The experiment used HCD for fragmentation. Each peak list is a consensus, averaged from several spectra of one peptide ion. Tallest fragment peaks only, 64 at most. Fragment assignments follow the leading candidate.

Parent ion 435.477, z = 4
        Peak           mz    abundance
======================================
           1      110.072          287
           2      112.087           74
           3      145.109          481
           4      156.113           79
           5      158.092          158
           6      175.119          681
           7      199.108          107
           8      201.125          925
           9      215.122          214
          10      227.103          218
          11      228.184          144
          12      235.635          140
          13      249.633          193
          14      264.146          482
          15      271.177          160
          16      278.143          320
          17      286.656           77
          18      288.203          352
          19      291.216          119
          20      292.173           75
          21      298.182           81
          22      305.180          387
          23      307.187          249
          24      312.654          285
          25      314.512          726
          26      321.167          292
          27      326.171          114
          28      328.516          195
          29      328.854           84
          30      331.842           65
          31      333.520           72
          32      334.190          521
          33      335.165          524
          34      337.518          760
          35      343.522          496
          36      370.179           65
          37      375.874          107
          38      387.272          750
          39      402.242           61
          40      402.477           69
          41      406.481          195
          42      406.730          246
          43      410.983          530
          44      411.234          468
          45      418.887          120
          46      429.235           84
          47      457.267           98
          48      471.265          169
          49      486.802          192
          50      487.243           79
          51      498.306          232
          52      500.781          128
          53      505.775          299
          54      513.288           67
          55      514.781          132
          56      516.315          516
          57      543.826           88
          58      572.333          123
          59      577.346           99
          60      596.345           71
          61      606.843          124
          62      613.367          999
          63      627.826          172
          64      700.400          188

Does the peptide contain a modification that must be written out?
Modified: yes (an iTRAQ 4-plex tag on the N-terminus, phosphorylation on S3 and an iTRAQ 4-plex tag on K6).

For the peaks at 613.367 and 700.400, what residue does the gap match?
For a gap of 87.033, the match is serine (S), with residue mass 87.032.

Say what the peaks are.
175.119 y1 +R; 288.203 y2 +L; 387.272 y3 +V; 516.315 y4 +E; 613.367 y5 +P; 307.187 y5++; 700.400 y6 +S; 486.802 y7++ +K(+144.10); 543.826 y8++ +N; 572.333 y9++ +G; 429.235 b2 +(+144.10)-FH; 215.122 b2++; 158.092 y1-NH3; 271.177 y2-NH3; 498.306 y4-H2O; 596.345 y5-NH3; 298.182 y5-H2O++; 606.843 y10-H3PO4++; 249.633 b3-H3PO4++; 278.143 b4-H3PO4++; 335.165 b5-H3PO4++; 471.265 b6-H3PO4++; 514.781 b7-H3PO4++; 627.826 b9-H3PO4++; 410.983 precursor-H3PO4++++; 199.108 int. PE-CO; 227.103 int. PE; 326.171 int. PEV; 110.072 Imm-H; 112.087 Imm-R-NH3; 145.109 whole tag; 411.234 precursor-H3PO4++++ 13C

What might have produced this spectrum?
(+144.10)-FHS(+79.97)GNK(+144.10)SPEVLR
Assignment confidence: very high

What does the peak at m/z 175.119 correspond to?
At m/z 175.119 the ion is y1, which denotes the last residue (R), charge 1+.

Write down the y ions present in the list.
y1, y2, y3, y4, y5, y6, y7, y8 and y9.

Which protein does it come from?
Chloride channel CLIC-like protein 1 (Clcc1, Q99LI2), residues 427 to 438.